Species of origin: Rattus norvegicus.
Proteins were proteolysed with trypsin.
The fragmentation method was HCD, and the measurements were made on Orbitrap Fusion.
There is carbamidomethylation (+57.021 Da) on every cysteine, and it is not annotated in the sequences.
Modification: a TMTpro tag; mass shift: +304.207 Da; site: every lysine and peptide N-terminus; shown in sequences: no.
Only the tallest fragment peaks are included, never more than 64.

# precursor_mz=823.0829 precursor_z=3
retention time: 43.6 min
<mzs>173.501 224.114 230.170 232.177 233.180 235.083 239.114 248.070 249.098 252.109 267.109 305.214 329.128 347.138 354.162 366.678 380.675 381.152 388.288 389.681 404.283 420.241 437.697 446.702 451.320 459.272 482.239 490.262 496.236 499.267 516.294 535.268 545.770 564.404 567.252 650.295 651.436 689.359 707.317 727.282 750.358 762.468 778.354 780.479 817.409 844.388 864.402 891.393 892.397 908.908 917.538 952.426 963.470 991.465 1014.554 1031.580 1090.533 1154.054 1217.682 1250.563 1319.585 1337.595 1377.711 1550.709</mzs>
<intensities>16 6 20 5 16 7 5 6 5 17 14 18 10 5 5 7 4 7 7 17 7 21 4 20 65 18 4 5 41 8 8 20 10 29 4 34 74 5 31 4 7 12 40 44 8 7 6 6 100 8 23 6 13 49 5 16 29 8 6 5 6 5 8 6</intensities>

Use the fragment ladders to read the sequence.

The 3+ precursor ion, m/z 823.0829, has neutral mass 2466.227 Da.

The y-ion series, read from the C-terminus, with a start of 19.018 (water plus a proton):
y1 451.320: +432.302 = K(+304.21)
y2 564.404: +113.084 = L/I
y3 651.436: +87.032 = S
y4 780.479: +129.043 = E
y5 917.538: +137.059 = H
y6 1031.580: +114.042 = N
y8 1217.682: +186.102 = possibly S + V (order not shown)
y9 1377.711: +160.029 = C(+57.02)
Spacing between the final y ion and MH+: 1089.52 = a stretch of undetermined residues

b ladder as read from the N-terminus, with a proton (1.007) as the base:
b1 420.241: +419.234 = D with the terminal +304.21
b2 535.268: +115.027 = D
b3 650.295: +115.027 = D
b4 707.317: +57.022 = G
b5 778.354: +71.037 = A
b6 892.397: +114.043 = N
b7 991.465: +99.068 = V
b8 1090.533: +99.068 = V
b9 1250.563: +160.030 = C(+57.02)
b10 1337.595: +87.032 = S
b12 1550.709: +213.114 = possibly G + R, or N + V (order not shown)

From b 1337.595, y 1031.580 and the neutral mass: 99.07 = V

The matched peptide reads DDDGANVVCSVNHESLK and has a calculated mass of 2466.231 Da. Caveat: nothing in these steps tells L from I.

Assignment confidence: 0.99
Assigned peaks: 451.320 = y1, 564.404 = y2, 651.436 = y3, 780.479 = y4, 917.538 = y5, 459.272 = y5²⁺, 1031.580 = y6, 516.294 = y6²⁺, 1217.682 = y8, 1377.711 = y9, 689.359 = y9²⁺, 420.241 = b1, 535.268 = b2, 650.295 = b3, 707.317 = b4, 778.354 = b5, 892.397 = b6, 991.465 = b7, 1090.533 = b8, 1250.563 = b9, 1337.595 = b10, 1550.709 = b12, 844.388 = b13²⁺, 908.908 = b14²⁺, 952.426 = b15²⁺, 762.468 = y4-H2O, 1014.554 = y6-NH3, 1319.585 = b10-H2O, 750.358 = a5, 864.402 = a6, 963.470 = a7, 817.409 = parent-NH3³⁺, 224.114 = internal-NH-CO, 239.114 = internal-HE-CO, 248.070 = internal-CS, 249.098 = internal-HE-H2O, 252.109 = internal-NH, 267.109 = internal-HE, 329.128 = internal-VCS-H2O, 347.138 = internal-VCS, 381.152 = internal-NHE, 305.214 = whole tag